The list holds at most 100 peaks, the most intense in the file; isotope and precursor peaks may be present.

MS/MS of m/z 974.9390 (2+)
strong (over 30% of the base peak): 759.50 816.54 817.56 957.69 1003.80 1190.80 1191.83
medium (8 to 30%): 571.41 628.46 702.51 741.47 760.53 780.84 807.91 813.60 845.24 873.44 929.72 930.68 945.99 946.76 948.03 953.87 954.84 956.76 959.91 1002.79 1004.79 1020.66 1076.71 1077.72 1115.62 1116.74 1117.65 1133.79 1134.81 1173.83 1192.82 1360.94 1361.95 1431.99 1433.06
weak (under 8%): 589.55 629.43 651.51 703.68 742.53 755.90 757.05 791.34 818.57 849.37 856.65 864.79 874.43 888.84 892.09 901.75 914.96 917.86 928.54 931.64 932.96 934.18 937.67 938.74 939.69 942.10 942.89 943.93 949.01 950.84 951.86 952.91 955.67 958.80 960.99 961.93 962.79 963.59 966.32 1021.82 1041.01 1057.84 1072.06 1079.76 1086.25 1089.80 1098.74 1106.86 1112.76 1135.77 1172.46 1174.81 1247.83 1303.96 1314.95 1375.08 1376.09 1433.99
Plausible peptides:
- EMEQAGINFIGGPEDADR [0.99]
Modified residues: none
Molecular formula: C81H125N23O31S
Precursor mass error: +0.1 ppm
Backbone bonds with an ion: 9 of 17
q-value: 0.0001
Measured neutral mass: 1947.863 Da
Assignments:
  816.54 y8
  1190.80 y11
  759.50 y7 or b7
  817.56 y8 13C
  1191.83 y11 13C
  929.72 y9
  1133.79 b10
  1360.94 y13
  1361.95 y13 13C
  1076.71 y10
  1134.81 b10 13C
  1077.72 y10 13C
  845.24 y16^2
  1115.62 b10-H2O
  930.68 y9 13C
  1020.66 b9
  702.51 y6
  628.46 b6-H2O
  741.47 b7-H2O or y7-H2O
  1431.99 y14
  780.84 y15^2
  571.41 b5-H2O
  1433.06 y14 13C
  873.44 b8
  1247.83 b12
  1021.82 b9 13C
  589.55 b5
  703.68 y6 13C

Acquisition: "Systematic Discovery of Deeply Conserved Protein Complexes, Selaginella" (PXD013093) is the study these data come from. Sample: Selaginella moellendorffii. Conditions of this sample: run type: fraction series; material: green tissue; extract: native protein extract, size exclusion chromatography; fraction: SEC fraction 20. Proteolysis: trypsin. Spectra from Orbitrap Fusion Lumos. Fragments were measured at unit resolution, so match them within 0.5 m/z.